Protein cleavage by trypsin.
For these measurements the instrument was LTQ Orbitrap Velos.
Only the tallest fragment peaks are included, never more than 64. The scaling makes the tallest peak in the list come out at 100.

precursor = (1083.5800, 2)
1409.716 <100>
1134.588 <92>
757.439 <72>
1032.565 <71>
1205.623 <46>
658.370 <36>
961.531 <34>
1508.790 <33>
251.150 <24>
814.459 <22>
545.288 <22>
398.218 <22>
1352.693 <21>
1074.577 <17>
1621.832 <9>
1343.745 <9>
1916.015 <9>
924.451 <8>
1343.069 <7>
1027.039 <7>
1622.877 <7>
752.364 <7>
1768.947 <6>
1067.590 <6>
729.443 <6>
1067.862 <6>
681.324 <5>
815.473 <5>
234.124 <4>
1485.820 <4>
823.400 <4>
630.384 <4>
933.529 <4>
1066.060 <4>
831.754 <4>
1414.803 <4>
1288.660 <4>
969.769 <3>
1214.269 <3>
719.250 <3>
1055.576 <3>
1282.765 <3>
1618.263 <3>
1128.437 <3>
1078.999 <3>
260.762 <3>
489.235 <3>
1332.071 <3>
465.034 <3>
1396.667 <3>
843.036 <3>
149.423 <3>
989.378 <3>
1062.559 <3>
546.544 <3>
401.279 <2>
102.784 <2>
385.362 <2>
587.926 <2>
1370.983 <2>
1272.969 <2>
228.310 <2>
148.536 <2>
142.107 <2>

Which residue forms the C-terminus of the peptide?
Arginine, R.

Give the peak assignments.
681.32 (y6), 752.36 (y7 +A), 823.40 (y8 +A), 924.45 (y9 +T), 1134.59 (y11 +PL), 1205.62 (y12 +A), 1352.69 (y13 +F), 1409.72 (y14 +G), 1508.79 (y15 +V), 1768.95 (y17 +FL), 1916.02 (y18 +F), 1027.04 (y19(2+) +H), 251.15 (b2 +LH), 398.22 (b3 +F), 545.29 (b4 +F), 658.37 (b5 +L), 757.44 (b6 +V), 814.46 (b7 +G), 961.53 (b8 +F), 1032.57 (b9 +A), 1343.75 (b12 +PLT), 1414.80 (b13 +A), 1485.82 (b14 +A), 729.44 (a6), 933.53 (a8), 1074.58 (precursor-H2O(2+))

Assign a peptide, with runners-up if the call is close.
- LHFFLVGFAPLTAAGSQSFR	very strong